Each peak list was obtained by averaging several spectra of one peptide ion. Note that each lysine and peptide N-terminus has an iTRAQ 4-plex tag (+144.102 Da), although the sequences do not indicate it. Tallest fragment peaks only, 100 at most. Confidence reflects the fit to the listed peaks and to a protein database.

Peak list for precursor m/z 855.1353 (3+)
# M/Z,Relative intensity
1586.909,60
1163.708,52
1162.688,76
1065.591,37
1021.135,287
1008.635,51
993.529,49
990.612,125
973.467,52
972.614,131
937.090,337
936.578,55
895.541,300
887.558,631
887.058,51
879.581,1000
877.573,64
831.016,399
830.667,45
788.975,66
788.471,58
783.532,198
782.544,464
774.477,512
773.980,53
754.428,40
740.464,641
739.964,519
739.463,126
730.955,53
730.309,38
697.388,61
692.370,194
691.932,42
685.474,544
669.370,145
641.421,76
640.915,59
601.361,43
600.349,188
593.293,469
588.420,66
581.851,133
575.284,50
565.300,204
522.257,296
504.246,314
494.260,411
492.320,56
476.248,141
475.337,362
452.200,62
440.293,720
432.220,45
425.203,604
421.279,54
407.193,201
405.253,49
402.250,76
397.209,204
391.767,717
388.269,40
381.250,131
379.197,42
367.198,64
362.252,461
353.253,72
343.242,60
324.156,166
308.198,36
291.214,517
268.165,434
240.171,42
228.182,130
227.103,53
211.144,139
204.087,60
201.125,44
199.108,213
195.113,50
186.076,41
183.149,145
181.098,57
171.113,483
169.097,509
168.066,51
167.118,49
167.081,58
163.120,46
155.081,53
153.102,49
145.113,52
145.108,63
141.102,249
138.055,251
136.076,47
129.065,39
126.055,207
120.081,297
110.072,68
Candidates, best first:
1. PT[Phospho]PTALLS[Phospho]PTKEPPPLLAK	more likely than not, 70%
2. PTPT[Phospho]ALLS[Phospho]PTKEPPPLLAK	less likely, 25%
Too few site-determining ions to place the modification firmly.
Source protein: Palladin (Palld, Q9ET54)
Location: 641-659
Organism: Mus musculus
Peak labels (first sequence):
m/z 145.11: cleaved tag
m/z 291.21: y1
m/z 308.20: int(PPL)
m/z 324.16: int(EPP)
m/z 343.24: y5^2
m/z 362.25: y2
m/z 391.77: y6^2
m/z 405.25: int(PPPL)
m/z 421.28: int(PPLL)
m/z 440.29: y7^2
m/z 475.34: y3
m/z 492.32: int(PPLLA)
m/z 588.42: y4
m/z 600.35: int(PTKE)
m/z 601.36: int(PTKE) isotope
m/z 640.92: y9^2
m/z 641.42: y9^2 isotope
m/z 685.47: y5
m/z 730.96: y11-H2O^2
m/z 739.96: y11^2
m/z 740.46: y11^2 isotope
m/z 774.48: y12-H3PO4^2
m/z 831.02: y13-H3PO4^2
m/z 879.58: y7
m/z 887.56: y14-H3PO4^2
m/z 990.61: y8-H2O

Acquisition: Biological source: Mus musculus. Which fragmentation method? HCD.